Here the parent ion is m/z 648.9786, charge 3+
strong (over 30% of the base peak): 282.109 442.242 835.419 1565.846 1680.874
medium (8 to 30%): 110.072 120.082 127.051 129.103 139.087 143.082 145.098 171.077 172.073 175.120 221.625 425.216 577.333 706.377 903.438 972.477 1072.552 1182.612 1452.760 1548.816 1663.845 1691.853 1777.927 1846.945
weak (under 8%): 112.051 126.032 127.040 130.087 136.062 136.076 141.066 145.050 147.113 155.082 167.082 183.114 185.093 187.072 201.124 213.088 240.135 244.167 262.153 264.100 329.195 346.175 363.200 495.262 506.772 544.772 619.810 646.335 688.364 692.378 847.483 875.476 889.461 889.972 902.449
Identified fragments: 110.072 imm. H, 167.082 b2-H3PO4, 175.120 y1, 185.093 internal PD-CO, 213.088 internal PD, 262.153 y2, 282.109 b3-H3PO4, 346.175 y3-NH3, 363.200 y3, 506.772 b9-H3PO4^2, 577.333 y5, 688.364 y6-H2O, 706.377 y6, 835.419 y7, 875.476 b8-H3PO4, 889.461 y15^2, 889.972 y15^2 isotope, 972.477 y8, 1182.612 y10, 1452.760 y12, 1548.816 y13-NH3, 1565.846 y13, 1663.845 y14-NH3, 1680.874 y14, 1777.927 y15
Best candidate: S(+79.97)PDLNRPIHEETITSR (0.99)
Monoisotopic mass: 1943.9102 Da | Share of listed intensity explained: 58% | Bond coverage: 12 of 15 | Source protein: Dystrophin (A0A913YBN7) | Residues: 560-575 | Precursor neutral mass: 1943.914 Da

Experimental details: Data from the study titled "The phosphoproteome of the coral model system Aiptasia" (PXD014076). Sample species: Exaiptasia diaphana. The digest was prepared with trypsin. Fragments with a clear isotope pattern were recalculated as singly charged ions.